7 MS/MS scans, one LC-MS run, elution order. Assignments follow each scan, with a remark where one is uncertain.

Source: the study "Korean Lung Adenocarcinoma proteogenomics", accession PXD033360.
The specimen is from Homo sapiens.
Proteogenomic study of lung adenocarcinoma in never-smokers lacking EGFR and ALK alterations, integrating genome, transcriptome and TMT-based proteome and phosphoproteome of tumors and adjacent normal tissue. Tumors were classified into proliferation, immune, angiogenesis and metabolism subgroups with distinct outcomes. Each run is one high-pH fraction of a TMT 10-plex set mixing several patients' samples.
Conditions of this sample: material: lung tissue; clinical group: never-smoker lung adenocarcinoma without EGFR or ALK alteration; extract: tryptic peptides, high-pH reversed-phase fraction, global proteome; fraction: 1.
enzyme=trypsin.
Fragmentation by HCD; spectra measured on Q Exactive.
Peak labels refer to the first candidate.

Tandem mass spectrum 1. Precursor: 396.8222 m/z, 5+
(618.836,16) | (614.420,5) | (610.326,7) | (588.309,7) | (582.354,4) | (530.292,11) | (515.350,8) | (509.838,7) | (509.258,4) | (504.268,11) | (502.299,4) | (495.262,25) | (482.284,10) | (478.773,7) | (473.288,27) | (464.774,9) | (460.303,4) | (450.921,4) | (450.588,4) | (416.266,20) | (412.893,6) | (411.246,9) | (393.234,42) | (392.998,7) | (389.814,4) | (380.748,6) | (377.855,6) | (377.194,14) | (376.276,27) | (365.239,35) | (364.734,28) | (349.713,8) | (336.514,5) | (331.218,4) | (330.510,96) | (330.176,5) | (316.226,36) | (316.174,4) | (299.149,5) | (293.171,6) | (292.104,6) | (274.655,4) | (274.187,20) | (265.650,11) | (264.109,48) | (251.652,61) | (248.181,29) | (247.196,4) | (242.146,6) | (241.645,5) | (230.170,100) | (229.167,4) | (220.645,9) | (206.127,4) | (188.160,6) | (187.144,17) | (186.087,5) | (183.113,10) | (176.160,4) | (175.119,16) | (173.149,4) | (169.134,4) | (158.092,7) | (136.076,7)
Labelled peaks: y1 +K[TMT6plex] = 376.28 | y3(2+) +VR = 316.23 | y4(2+) +E = 380.75 | y5(2+) +A = 416.27 | y6(2+) +N = 473.29 | y9(2+) +N[Ammonia-loss]GH = 618.84 | y9(3+) = 412.89 | y10(3+) +I = 450.59 | b1 +[TMT6plex]-Y = 393.23 | b2 +H = 530.29 | b2(2+) = 265.65 | b3(2+) +T = 316.17 | y2-17 = 515.35 | y3-17 = 614.42 | y6-17(2+) = 464.77 | y9-17(2+) = 610.33 | b7-18(2+) = 509.26 | a1 = 365.24 | a2 = 502.30 | int(N[Ammonia-loss]GH) = 292.10 | immonium Y = 136.08 | tag ion = 230.17 | y10(3+)+i = 450.92
Best hit: [TMT6plex]-YHTIN[Ammonia-loss]GHNAEVRK[TMT6plex]
Probability: 40%
Next best: [TMT6plex]-YHTINGHN[Ammonia-loss]AEVRK[TMT6plex] (prob. 30%); something unlisted (prob. 30%)
Measured neutral mass: 1979.075 Da

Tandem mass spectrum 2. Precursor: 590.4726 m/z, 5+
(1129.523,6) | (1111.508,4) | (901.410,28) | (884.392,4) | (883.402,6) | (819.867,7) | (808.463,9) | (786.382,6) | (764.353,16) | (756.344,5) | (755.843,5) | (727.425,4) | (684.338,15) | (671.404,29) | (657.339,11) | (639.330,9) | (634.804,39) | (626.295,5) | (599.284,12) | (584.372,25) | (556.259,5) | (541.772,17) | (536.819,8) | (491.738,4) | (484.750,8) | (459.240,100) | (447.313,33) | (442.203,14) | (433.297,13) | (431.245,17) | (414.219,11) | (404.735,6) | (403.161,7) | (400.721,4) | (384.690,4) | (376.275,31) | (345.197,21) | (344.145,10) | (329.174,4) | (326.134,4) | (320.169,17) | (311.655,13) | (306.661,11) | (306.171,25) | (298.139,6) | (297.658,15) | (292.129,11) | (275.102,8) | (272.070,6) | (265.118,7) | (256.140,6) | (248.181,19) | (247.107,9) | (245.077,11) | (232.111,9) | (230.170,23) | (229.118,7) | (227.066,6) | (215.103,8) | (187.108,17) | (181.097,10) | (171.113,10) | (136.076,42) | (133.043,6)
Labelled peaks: y1 +K[TMT6plex] = 376.28 | y2 +A = 447.31 | y3 +H = 584.37 | y4 +S = 671.40 | y5 +H = 808.46 | y5(2+) = 404.74 | y6(2+) +C[Carbamidomethyl] = 484.75 | y7(2+) +N = 541.77 | y8(2+) +D = 599.28 | y9(2+) +A = 634.80 | y10(2+) +V = 684.34 | y11(2+) +C[Carbamidomethyl] = 764.35 | b1 +[TMT6plex]-D = 345.20 | b2 +N = 459.24 | b4 +PT = 657.34 | b5 +E = 786.38 | b6 +D = 901.41 | b8 +VE = 1129.52 | y9-17(2+) = 626.30 | y11-17(2+) = 755.84 | y12-17(2+) = 819.87 | b4-18 = 639.33 | b6-18 = 883.40 | b8-18 = 1111.51 | a2 = 431.25 | int(VA) = 171.11 | int(DV-28) = 187.11 | int(DV) = 215.10 | int(ED-18) = 227.07 | int(VE) = 229.12 | int(ED) = 245.08 | int(YQ) = 292.13 | int(EDV-18) = 326.13 | int(EDV) = 344.15 | immonium C(cam) = 133.04 | immonium Y = 136.08 | tag ion = 230.17 | y11-17(2+)+i = 756.34
Best hit: [TMT6plex]-DNPTEDVEYQC[Carbamidomethyl]VADNC[Carbamidomethyl]HSHAK[TMT6plex] isolated at M+1
Probability: 98%
PTMs: a TMT 6/10/11-plex tag on the N-terminus, carbamidomethylation on C11, carbamidomethylation on C16 and a TMT 6/10/11-plex tag on K21 | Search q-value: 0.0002 | Measured neutral mass: 2947.327 Da (M+1 peak) | Order not shown by the fragments: P3-T4, V7-E8, Y9-Q10

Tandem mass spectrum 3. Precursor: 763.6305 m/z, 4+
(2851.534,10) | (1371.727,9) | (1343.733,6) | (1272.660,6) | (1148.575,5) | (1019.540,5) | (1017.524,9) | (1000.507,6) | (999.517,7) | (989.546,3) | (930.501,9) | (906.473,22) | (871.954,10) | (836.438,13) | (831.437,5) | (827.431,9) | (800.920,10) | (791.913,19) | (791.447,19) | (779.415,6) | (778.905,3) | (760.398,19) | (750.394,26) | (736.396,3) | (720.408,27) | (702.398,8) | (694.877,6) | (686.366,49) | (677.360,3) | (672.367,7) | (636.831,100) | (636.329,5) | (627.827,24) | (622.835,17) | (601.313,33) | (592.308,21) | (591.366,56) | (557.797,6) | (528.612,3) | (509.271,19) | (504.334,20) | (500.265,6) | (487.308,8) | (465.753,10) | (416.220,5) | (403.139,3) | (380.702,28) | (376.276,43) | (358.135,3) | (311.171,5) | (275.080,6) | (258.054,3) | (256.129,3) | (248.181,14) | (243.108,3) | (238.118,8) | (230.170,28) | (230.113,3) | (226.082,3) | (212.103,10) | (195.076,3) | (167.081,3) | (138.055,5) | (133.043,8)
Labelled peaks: y1 +K[TMT6plex] = 376.28 | y2 +Q = 504.33 | y3 +S = 591.37 | y4 +E = 720.41 | y5 +A = 791.45 | y6 +D = 906.47 | y8 +NQ = 1148.58 | b4 = 760.40 | b4(2+) = 380.70 | b5 +A = 831.44 | b5(2+) = 416.22 | b6 +V = 930.50 | b6(2+) = 465.75 | b7(2+) +S = 509.27 | b8(2+) +P = 557.80 | b9(2+) +S = 601.31 | b10 +A = 1272.66 | b10(2+) = 636.83 | b11 +V = 1371.73 | b11(2+) = 686.37 | b12(2+) +Q = 750.39 | b13(2+) +T = 800.92 | b14(2+) +A = 836.44 | b15(2+) +A = 871.95 | y2-17 = 487.31 | y4-18 = 702.40 | b7-18 = 999.52 | b7-17 = 1000.51 | b7-18(2+) = 500.27 | b9-18(2+) = 592.31 | b10-18(2+) = 627.83 | b11-18(2+) = 677.36 | b13-18(2+) = 791.91 | b14-18(2+) = 827.43 | a11 = 1343.73 | int(QT-18) = 212.10 | int(QT) = 230.11 | int(PSA-18) = 238.12 | int(NQ) = 243.11 | int(PSA) = 256.13 | int(C[Carbamidomethyl]N) = 275.08 | int(NQD) = 358.14 | int(C[Carbamidomethyl]NQ) = 403.14 | immonium C(cam) = 133.04 | tag ion = 230.17
Best hit: [TMT6plex]-RC[Carbamidomethyl]VDAVSPSAVQTAAC[Carbamidomethyl]NQDAESQK[TMT6plex] isolated at M+1
Probability: 98%
PTMs: a TMT 6/10/11-plex tag on the N-terminus, carbamidomethylation on C2, carbamidomethylation on C16 and a TMT 6/10/11-plex tag on K24 | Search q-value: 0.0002 | Measured neutral mass: 3050.493 Da (M+1 peak) | Order not shown by the fragments: R1-D4, N17-Q18

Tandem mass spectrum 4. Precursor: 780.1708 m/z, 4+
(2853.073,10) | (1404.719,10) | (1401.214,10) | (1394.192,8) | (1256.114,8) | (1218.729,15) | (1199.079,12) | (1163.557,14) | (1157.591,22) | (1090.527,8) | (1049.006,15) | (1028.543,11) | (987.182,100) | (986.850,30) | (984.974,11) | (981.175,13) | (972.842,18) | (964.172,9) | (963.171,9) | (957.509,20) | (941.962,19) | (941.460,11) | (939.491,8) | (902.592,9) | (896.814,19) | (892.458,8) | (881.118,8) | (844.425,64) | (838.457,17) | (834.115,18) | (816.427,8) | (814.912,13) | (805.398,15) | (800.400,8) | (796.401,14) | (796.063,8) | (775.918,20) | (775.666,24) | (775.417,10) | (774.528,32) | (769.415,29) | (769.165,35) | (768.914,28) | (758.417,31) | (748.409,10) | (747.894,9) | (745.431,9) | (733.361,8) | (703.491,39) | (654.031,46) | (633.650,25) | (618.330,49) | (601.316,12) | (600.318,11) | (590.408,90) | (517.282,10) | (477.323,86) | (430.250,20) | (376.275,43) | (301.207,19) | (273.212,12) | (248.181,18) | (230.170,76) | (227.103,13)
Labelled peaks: y1 +K[TMT6plex] = 376.28 | y2 +T = 477.32 | y3 +L = 590.41 | y4 +I = 703.49 | y5 +A = 774.53 | y6 +Q = 902.59 | y9 +SQT = 1218.73 | y11(2+) +RD = 745.43 | y13(2+) +GE = 838.46 | y15(3+) +QR = 654.03 | y18(3+) +IAE = 758.42 | y23(3+) = 939.49 | b1 +[TMT6plex]-A = 301.21 | b2 +E = 430.25 | b3 +S = 517.28 | b4 +T = 618.33 | b6 +PE = 844.43 | b7 +I = 957.51 | b8 +A = 1028.54 | b9 +E = 1157.59 | b14(2+) = 892.46 | b15(3+) +D = 633.65 | b20(3+) = 805.40 | b4-18 = 600.32 | b15-17(2+) = 941.46 | b16-17(2+) = 984.97 | b17-17(2+) = 1049.01 | b19-17(2+) = 1163.56 | b20-17(2+) = 1199.08 | a1 = 273.21 | a6 = 816.43 | precursor-18(4+) = 775.42 | precursor-17(4+) = 775.67 | int(PE) = 227.10 | tag ion = 230.17 | b4-18+i = 601.32 | precursor-17(4+)+i = 775.92 | b15-17(2+)+i = 941.96
Best hit: [TMT6plex]-AESTPEIAEQRGERDSQTQAILTK[TMT6plex] isolated at M+1
Probability: 99%
PTMs: a TMT 6/10/11-plex tag on the N-terminus and a TMT 6/10/11-plex tag on K24 | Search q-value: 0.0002 | Measured neutral mass: 3116.654 Da (M+1 peak) | Order not shown by the fragments: P5-E6, Q10-R11, G12-E13, S16-T18

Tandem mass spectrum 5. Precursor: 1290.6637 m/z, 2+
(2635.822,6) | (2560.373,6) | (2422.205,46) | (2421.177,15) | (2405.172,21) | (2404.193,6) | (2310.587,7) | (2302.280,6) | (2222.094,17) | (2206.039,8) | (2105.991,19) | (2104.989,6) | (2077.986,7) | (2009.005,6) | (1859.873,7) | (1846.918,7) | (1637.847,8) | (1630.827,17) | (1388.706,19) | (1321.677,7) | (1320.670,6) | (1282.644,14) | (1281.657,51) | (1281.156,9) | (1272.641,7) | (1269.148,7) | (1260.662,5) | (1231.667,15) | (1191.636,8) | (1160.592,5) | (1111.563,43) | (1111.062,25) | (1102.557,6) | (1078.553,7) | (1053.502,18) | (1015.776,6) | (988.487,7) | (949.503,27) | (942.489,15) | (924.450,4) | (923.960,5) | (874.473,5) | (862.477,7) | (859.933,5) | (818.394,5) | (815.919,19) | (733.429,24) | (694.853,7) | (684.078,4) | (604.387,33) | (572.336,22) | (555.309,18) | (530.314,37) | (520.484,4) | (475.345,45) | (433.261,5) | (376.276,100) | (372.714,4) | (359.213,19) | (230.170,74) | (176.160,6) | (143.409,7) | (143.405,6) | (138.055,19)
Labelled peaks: y1 +K[TMT6plex] = 376.28 | y2 +V = 475.35 | y3 +E = 604.39 | y4 +E = 733.43 | y5 +E = 862.48 | y6 +S = 949.50 | y7 +E = 1078.55 | y8 +L = 1191.64 | y9 +E = 1320.67 | y12 +AFV = 1637.85 | y18(2+) = 1111.06 | b1 +[TMT6plex]-E = 359.21 | b3 +GR = 572.34 | b7 = 942.49 | b9 +AF = 1160.59 | b11 +VE = 1388.71 | b11(2+) = 694.85 | b13 +LE = 1630.83 | b13(2+) = 815.92 | b15 +SE = 1846.92 | b15(2+) = 923.96 | b16(2+) +E = 988.49 | b17 +E = 2104.99 | y18-17(2+) = 1102.56 | b3-17 = 555.31 | precursor-18(2+) = 1281.16 | precursor-17(2+) = 1281.66 | tag ion = 230.17 | y18(2+)+i = 1111.56 | y9+i = 1321.68 | b17+i = 2105.99
Best hit: [TMT6plex]-EGRPSGEAFVELESEEEVK[TMT6plex] isolated at M+1
Probability: 99%
PTMs: a TMT 6/10/11-plex tag on the N-terminus and a TMT 6/10/11-plex tag on K19 | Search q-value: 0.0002 | Measured neutral mass: 2579.313 Da (M+1 peak) | Order not shown by the fragments: G2-R3, P4-E7, A8-F9

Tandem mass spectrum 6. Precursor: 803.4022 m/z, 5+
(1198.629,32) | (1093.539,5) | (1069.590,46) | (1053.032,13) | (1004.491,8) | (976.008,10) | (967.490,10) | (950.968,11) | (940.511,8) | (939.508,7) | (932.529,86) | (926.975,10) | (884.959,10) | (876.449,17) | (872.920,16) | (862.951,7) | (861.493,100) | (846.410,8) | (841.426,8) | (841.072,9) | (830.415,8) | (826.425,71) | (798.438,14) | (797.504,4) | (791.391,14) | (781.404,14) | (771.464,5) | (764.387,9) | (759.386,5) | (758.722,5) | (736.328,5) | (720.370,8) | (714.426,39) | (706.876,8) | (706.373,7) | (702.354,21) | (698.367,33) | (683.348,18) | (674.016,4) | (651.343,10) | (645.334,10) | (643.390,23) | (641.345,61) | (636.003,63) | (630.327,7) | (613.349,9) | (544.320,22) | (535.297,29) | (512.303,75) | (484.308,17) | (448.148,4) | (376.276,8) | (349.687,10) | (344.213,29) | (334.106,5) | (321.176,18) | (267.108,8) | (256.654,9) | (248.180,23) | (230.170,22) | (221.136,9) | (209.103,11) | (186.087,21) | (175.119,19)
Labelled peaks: y1 +R = 175.12 | y4 +QQL = 544.32 | y5 +V = 643.39 | y6 +A = 714.43 | y7 +F = 861.49 | y8 +A = 932.53 | y9 +H = 1069.59 | y9(2+) = 535.30 | y10 +E = 1198.63 | y12(2+) +NV = 706.37 | y15(2+) +SMD = 872.92 | y17(2+) +GV = 950.97 | b2 +[TMT6plex]-GG = 344.21 | b4 +PA = 512.30 | b5 +E = 641.35 | b6 +G = 698.37 | b7 +Q = 826.43 | b8 +L = 939.51 | b13(2+) = 791.39 | b15(2+) +VA = 876.45 | a4 = 484.31 | a5 = 613.35 | int(GQ) = 186.09 | int(HA) = 209.10 | int(EH) = 267.11 | int(SMD) = 334.11 | int(SMDN) = 448.15 | tag ion = 230.17 | y12(2+)+i = 706.88 | b8+i = 940.51
Best hit: [TMT6plex]-GGPAEGQLQENDRVAM[Oxidation]VNGVSMDNVEHAFAVQQLR isolated at M+1
Probability: 75%
Next best: [TMT6plex]-GGPAEGQLQENDRVAM[Oxidation]VN[Deamidated]GVSMDNVEHAFAVQQLR (prob. 20%)
Measured neutral mass: 4011.975 Da (M+1 peak)

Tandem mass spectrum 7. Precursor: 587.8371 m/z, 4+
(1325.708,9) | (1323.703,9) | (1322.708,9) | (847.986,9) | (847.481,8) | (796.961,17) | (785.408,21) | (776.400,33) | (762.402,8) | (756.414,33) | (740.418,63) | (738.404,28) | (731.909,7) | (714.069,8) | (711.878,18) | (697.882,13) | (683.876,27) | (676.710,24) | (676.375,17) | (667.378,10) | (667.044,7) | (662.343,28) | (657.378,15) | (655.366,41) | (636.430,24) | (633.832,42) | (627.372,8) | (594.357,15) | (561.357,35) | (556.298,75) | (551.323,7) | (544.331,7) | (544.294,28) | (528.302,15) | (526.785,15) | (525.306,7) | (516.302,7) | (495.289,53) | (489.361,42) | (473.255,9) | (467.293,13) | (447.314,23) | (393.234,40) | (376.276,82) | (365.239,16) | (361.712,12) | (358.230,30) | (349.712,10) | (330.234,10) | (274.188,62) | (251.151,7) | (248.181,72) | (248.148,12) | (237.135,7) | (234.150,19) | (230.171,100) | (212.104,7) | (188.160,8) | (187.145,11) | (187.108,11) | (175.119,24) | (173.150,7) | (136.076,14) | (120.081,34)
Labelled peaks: y1 +K[TMT6plex] = 376.28 | y2 +I = 489.36 | y3 +F = 636.43 | y7(2+) = 551.32 | y10(2+) +D[Dehydrated]AP = 683.88 | y11(2+) +I = 740.42 | y12(2+) +I = 796.96 | y13(2+) +T = 847.48 | b1 +[TMT6plex]-Y = 393.23 | b2 +Y = 556.30 | b3 +V = 655.37 | b4 +T = 756.41 | y11-17(2+) = 731.91 | b4-18 = 738.40 | a1 = 365.24 | a2 = 528.30 | a3 = 627.37 | immonium F = 120.08 | immonium Y = 136.08 | tag ion = 230.17 | y13(2+)+i = 847.99
Best hit: [TMT6plex]-YYVTIID[Dehydrated]APGHRDFIK[TMT6plex]
Probability: 80%
Next best: [TMT6plex]-YYVTIIDAPGHRD[Dehydrated]FIK[TMT6plex] (prob. 5%); something unlisted (prob. 15%)
Measured neutral mass: 2347.319 Da